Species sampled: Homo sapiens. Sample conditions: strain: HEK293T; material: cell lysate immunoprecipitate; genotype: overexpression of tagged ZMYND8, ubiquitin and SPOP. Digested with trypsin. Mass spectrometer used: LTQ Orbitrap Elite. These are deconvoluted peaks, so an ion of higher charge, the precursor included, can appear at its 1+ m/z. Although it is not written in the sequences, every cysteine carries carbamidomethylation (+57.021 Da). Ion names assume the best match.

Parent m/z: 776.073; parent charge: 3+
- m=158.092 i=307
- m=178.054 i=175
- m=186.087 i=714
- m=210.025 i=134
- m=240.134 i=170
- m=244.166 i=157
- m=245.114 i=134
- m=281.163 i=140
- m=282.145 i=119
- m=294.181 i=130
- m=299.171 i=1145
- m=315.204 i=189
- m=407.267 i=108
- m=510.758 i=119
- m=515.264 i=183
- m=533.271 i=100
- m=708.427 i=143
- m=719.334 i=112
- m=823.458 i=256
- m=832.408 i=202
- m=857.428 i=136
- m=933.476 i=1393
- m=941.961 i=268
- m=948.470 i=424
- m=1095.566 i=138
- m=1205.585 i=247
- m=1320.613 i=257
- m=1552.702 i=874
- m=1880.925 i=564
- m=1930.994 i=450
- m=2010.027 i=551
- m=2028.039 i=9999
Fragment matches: 315.20 (y3 +PAK) | 933.48 (y9) | 510.76 (y10²⁺ +S) | 1205.59 (y12 +GQ) | 1320.61 (y13 +N[Deamidated]) | 1930.99 (y19) | 2028.04 (y20 +P) | 186.09 (b2 +NA) | 299.17 (b3 +L) | 2010.03 (y20-H2O) | 281.16 (b3-H2O) | 282.15 (b3-NH3) | 158.09 (a2) | 240.13 (internal APA) | 294.18 (internal PPV) | 407.27 (internal LPPV)
ID: NALPPVLTTVN[Deamidated]GQSPPEHSAPAK
Probability correct: 0.90
Chemical formula: C102H164N28O34
Monoisotopic mass: 2325.1965 Da
Share of listed intensity explained: 80%
From protein: La-related protein 1 (LARP1, Q6PKG0)
Protein positions: 130-152
Species: Homo sapiens
Measured neutral mass: 2325.197 Da
Order not shown by the fragments: N1-A2, P5-V10, G12-Q13, P15-A20, P21-K23